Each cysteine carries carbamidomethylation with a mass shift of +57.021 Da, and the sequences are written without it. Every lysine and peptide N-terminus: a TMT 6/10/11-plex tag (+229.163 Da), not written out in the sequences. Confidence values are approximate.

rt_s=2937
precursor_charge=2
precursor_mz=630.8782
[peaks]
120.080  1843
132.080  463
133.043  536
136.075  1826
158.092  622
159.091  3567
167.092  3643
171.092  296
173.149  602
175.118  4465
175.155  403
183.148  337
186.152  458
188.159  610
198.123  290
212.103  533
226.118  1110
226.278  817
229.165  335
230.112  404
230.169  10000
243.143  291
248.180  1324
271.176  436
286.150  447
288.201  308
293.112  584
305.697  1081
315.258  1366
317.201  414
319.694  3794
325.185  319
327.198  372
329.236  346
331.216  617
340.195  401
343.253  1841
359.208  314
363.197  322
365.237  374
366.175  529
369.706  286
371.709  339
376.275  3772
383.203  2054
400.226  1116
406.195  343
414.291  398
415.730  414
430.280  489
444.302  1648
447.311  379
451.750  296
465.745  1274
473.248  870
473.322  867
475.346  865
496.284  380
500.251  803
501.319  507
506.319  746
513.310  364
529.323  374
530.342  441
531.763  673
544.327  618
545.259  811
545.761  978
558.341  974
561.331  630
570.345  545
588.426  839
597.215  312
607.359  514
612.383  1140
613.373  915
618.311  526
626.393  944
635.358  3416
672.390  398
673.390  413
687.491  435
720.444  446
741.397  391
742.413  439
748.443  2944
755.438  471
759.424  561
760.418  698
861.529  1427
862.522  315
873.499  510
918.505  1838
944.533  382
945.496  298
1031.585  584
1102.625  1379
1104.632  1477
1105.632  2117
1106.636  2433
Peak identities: [(175.118, "y1"), (400.226, "y3"), (513.310, "y4"), (626.393, "y5"), (755.438, "y6"), (918.505, "y7"), (343.253, "b1"), (506.319, "b2"), (635.358, "b3"), (748.443, "b4"), (861.529, "b5"), (158.092, "y1-NH3"), (286.150, "y2-NH3"), (383.203, "y3-NH3"), (496.284, "y4-NH3"), (369.706, "y6-NH3++"), (315.258, "a1"), (607.359, "a3"), (720.444, "a4"), (406.195, "internal YEI"), (136.075, "imm. Y"), (230.169, "whole tag")]
Putative IDs:
#1 IYEILPQR 99%
Modifications: only the fixed ones
Molecular formula: C56[13C]4H98N13[15N]O15
Calculated mass: 1259.7441 Da
Mass error: -1.8 ppm
Intensity explained: 37%
Backbone bonds with an ion: 6 of 7
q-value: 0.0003
Source protein: CXXC-type zinc finger protein 1 (CXXC1, Q9P0U4)
Residues: 404-411
Precursor neutral mass: 1259.742 Da

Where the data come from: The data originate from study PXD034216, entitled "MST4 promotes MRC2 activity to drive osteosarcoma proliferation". The biological material was derived from Homo sapiens. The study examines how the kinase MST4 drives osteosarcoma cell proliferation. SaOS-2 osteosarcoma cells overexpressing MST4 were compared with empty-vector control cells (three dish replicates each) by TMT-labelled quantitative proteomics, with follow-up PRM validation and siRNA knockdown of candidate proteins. Conditions of this sample: strain: SaOS-2; material: osteosarcoma cells; tmt mix: MST4 overexpression and empty vector control, three replicates each. The digest was prepared with trypsin. Instrument used: Orbitrap Fusion. Fragmentation used: HCD.